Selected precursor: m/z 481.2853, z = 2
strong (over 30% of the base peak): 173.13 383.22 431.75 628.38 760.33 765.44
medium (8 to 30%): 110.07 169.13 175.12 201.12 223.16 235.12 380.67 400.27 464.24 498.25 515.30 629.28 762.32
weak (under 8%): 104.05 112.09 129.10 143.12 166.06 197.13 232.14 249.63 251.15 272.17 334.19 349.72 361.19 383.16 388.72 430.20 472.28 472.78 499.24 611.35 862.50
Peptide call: VPHIDKPR
ID confidence: 0.99
Modified residues: none
Chemical formula: C43H72N14O11
Calculated monoisotopic mass: 960.5505 Da
Share of listed intensity explained: 63%
Backbone bonds with an ion: 7 of 7
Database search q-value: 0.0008
Observed mass: 960.556 Da
Ion assignments:
175.12 y1 +R
272.17 y2 +P
400.27 y3 +K
515.30 y4 +D
628.38 y5 +I
765.44 y6 +H
383.22 y6 2+
431.75 y7 2+ +P
197.13 b2 +VP
334.19 b3 +H
611.35 y5-NH3
169.13 a2
472.28 prec-H2O 2+
223.16 int. HI-CO
235.12 int. PH
251.15 int. HI
110.07 imm H
112.09 imm R-NH3

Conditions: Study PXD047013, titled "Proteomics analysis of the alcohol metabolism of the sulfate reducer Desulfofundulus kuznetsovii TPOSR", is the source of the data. This one is from Desulfofundulus sp. TPOSR. Sample details: strain: TPOSR (DSM 110707); genome: GCF_011393055.1; material: cells; treatment: lactate (20 mM) as electron donor; time: mid-exponential phase. The sample was digested using trypsin. Note that the data were acquired on Orbitrap Exploris 480 with HCD fragmentation.